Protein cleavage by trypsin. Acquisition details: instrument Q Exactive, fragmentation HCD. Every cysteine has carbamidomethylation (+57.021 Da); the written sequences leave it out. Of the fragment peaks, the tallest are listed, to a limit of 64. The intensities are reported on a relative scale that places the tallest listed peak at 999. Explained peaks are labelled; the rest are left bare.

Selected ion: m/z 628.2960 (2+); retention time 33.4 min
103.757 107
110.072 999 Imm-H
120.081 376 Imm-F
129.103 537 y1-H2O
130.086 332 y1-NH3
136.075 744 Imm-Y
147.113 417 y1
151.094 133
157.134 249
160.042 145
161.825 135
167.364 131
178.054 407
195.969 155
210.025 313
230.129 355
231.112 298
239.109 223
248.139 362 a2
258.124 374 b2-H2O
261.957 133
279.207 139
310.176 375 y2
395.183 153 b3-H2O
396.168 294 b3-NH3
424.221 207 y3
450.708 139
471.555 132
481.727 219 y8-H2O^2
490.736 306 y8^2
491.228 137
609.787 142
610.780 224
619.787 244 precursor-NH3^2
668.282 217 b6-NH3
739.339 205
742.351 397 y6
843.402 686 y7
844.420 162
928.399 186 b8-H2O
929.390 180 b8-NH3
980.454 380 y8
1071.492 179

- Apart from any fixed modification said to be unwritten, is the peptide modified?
  No reportable modification.

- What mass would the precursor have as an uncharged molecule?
  1254.577 Da. Working: subtract the proton mass 1.00728 from the m/z, then multiply by 2.

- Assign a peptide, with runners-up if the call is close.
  {"QFHTGNFNYK": "99%"}

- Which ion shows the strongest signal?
  You are looking at Imm-H at m/z 110.072, which corresponds to the immonium ion of histidine.